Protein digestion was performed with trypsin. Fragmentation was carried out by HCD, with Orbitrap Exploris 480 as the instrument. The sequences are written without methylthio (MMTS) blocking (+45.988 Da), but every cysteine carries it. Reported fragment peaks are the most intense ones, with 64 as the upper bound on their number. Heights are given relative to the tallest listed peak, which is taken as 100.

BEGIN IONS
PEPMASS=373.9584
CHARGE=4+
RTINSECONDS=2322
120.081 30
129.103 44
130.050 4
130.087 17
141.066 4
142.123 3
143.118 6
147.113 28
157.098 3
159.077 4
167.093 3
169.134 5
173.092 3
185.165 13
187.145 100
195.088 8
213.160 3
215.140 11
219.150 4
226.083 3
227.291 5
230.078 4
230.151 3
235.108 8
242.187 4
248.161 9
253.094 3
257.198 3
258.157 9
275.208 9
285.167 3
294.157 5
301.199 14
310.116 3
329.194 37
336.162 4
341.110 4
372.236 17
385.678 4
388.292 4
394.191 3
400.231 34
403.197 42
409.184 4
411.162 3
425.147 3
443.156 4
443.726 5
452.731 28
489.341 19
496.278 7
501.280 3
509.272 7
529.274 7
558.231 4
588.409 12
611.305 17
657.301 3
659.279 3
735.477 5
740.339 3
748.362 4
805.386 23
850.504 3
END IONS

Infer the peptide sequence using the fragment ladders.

The precursor, m/z 373.9584 with charge state 4+, has neutral mass 1491.804 Da.

The y-ion series, read from the C-terminus, with a start of 19.018 (water plus a proton):
y1 147.113: +128.095 = K
y2 275.208: +128.095 = K
y3 388.292: +113.084 = L/I
y4 489.341: +101.049 = T
y5 588.409: +99.068 = V
y6 735.477: +147.068 = F
y7 850.504: +115.027 = D
From the last y ion to the whole peptide (MH+): 642.31 = an unassigned stretch

b-ion series, N-terminus onward, starting at 1.007 (a proton):
b2 258.157: +257.150 = a gap that could be E + K, or R + T
b3 329.194: +71.037 = A
b4 400.231: +71.037 = A
b5 529.274: +129.043 = E

Given the precursor mass, the b ion at 529.274 and the y ion at 850.504 break bonds that are 114.04 apart: N

Putting the steps together: [gap 257.150]AAENDFVTLKK. This is not a full sequence. I and L are not distinguished.

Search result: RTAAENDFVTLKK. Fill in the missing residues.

The gap of 257.150 is RT, calculated 257.149.
Peptide mass: 1491.805 Da (calculated).

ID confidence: 99%
Peak annotations:
immonium F: 120.081
y1-H2O: 129.103
y1-NH3: 130.087
y1: 147.113
y2-H2O: 257.198
b2: 258.157
y2: 275.208
a3: 301.199
b3: 329.194
a4: 372.236
y3: 388.292
b4: 400.231
y4: 489.341
a5: 501.280
b5: 529.274
y5: 588.409
y6: 735.477
b7-H2O: 740.339
y7: 850.504